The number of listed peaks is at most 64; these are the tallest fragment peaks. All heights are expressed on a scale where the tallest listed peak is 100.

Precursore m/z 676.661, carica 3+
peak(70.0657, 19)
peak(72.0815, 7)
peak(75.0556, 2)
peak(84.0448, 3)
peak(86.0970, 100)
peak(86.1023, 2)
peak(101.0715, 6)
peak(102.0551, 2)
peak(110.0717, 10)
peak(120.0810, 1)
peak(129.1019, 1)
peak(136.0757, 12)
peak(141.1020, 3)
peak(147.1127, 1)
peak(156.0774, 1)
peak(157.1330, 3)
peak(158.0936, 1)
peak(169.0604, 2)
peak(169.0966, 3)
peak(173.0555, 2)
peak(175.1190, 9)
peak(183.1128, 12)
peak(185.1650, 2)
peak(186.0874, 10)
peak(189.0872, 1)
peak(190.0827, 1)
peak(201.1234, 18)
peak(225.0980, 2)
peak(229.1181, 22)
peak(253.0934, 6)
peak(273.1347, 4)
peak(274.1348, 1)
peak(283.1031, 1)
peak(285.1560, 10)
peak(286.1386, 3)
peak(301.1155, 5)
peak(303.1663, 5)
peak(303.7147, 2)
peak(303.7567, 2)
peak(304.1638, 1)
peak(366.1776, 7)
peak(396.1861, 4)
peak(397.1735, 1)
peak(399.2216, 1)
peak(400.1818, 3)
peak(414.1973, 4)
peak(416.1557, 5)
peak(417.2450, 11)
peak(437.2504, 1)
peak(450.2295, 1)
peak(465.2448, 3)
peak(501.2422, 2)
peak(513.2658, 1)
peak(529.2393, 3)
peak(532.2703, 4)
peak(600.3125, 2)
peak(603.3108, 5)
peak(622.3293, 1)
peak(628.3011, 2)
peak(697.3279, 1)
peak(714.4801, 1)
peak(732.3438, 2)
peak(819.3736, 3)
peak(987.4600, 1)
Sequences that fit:
* LDGQVIDHYPASEADLER [0.99]
Chemical formula: C87H134N24O32
Theoretical neutral mass: 2026.9596 Da
Cleavages seen: 12 of 17
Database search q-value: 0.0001
Protein match: Adenylosuccinate synthetase (purA, A0ABN9YI06)
Protein positions: 347-364
Protein's organism: Fructobacillus tropaeoli
Fragment matches:
- y1, 175.1190
- y2, 304.1638
- y3, 417.2450
- y4, 532.2703
- y5, 603.3108
- y6, 732.3438
- y7, 819.3736
- y9, 987.4600
- b2, 229.1181
- b3, 286.1386
- b4, 414.1973
- b5, 513.2658
- y1-NH3, 158.0936
- b4-H2O, 396.1861
- b4-NH3, 397.1735
- a2, 201.1234
- internal PA-CO, 141.1020
- internal PA, 169.0966
- internal DG, 173.0555
- internal GQ, 186.0874
- internal DH-CO, 225.0980
- internal DH, 253.0934
- internal GQV, 285.1560
- internal DGQ, 301.1155
- internal IDH, 366.1776
- internal DGQV, 400.1818
- internal DHY, 416.1557
- internal VIDH, 465.2448
- internal IDHY, 529.2393
- P immonium, 70.0657
- V immonium, 72.0815
- E-H2O immonium, 84.0448
- L/I immonium, 86.0970
- Q immonium, 101.0715
- E immonium, 102.0551
- H immonium, 110.0717
- Y immonium, 136.0757

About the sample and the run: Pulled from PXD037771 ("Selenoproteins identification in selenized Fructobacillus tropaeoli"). The sample analysed here came from Fructobacillus tropaeoli. The enzyme used for digestion was trypsin. Data were collected with HCD fragmentation on Q Exactive HF.